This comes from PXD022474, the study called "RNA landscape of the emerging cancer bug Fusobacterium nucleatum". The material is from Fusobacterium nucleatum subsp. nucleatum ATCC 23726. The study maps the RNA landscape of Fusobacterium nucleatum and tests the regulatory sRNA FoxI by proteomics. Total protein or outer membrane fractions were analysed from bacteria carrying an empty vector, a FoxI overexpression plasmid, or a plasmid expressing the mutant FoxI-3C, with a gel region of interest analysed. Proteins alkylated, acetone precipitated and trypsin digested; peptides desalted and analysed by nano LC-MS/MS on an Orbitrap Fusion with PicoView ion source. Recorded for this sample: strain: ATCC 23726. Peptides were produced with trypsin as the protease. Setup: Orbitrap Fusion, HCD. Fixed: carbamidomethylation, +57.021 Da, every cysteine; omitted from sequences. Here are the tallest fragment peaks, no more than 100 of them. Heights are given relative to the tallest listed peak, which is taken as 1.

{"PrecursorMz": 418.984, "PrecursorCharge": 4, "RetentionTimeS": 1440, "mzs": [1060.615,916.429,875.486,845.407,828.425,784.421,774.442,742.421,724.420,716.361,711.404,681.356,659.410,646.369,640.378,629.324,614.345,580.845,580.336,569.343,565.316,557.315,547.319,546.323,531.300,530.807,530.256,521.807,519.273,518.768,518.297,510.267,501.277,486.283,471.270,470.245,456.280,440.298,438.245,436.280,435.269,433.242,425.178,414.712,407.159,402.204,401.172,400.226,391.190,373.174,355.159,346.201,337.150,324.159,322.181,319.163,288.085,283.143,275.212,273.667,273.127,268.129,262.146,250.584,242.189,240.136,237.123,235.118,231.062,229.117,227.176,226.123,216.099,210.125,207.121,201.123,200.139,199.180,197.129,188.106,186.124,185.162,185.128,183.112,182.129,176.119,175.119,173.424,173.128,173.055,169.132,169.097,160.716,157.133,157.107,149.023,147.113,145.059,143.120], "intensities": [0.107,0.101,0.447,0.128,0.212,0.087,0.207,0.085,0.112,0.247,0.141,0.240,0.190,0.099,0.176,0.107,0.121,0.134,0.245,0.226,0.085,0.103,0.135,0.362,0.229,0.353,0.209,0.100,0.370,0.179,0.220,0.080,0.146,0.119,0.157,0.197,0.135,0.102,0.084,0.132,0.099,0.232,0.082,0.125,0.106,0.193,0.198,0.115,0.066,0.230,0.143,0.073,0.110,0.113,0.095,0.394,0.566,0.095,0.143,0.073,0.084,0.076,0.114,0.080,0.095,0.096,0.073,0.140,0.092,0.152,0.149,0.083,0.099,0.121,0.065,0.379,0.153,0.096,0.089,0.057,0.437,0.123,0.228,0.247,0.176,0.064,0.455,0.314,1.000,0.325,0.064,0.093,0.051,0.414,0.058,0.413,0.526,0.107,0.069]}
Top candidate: IGDDLVGKTDLKVGDK
Est. probability: 0.99
Mods: none | Bond coverage: 10 of 15 | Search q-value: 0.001 | Species: Fusobacterium nucleatum | Order not shown by the fragments: I1-D4, G7-K8, K12-V13
Assignments: 143.120 a2, 147.113 y1, 268.129 b3-18, 273.667 y5(2+), 288.085 int GDD, 319.163 y3, 373.174 a4, 400.226 y4-18, 401.172 b4, 438.245 y8(2+), 471.270 b14(3+), 521.807 y10-18(2+), 530.807 y10(2+), 546.323 y5, 580.336 y11(2+), 659.410 y6, 774.442 y7, 875.486 y8, 1060.615 y10